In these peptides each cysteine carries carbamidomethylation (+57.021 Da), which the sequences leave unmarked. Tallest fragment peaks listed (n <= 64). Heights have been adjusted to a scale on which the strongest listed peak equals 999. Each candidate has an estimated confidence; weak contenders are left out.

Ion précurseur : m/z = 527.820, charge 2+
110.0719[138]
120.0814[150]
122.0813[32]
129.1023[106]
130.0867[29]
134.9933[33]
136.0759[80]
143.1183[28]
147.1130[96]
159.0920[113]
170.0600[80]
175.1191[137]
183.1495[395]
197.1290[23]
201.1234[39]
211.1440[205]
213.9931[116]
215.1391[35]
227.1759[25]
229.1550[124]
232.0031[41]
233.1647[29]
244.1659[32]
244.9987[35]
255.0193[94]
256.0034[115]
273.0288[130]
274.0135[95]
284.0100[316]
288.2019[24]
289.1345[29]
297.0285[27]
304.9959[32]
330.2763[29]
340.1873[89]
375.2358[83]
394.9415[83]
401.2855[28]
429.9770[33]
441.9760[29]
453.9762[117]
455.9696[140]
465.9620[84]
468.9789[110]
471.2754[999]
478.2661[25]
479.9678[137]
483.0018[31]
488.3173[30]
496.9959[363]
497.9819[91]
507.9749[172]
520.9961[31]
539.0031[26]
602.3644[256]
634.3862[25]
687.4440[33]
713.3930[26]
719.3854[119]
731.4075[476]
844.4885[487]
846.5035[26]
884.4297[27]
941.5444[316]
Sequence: IPLENLSIR 99%
Modifications: none
Theoretical neutral mass: 1053.6182 Da
Matched intensity: 47%
Cleavages seen: 8 of 8
Observed mass: 1053.625 Da
Peak identities:
mz,ion
471.2754,y(8)++
844.4885,y(7)
731.4075,y(6)
183.1495,a(2)
941.5444,y(8)
602.3644,y(5)
211.1440,b(2)
175.1191,y(1)
340.1873,int(PLE)
375.2358,y(3)
201.1234,int(LS)
488.3173,y(4)
713.3930,y(6)-H2O
288.2019,y(2)

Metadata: Sampled organism(s): Homo sapiens. Fragmentation used: HCD.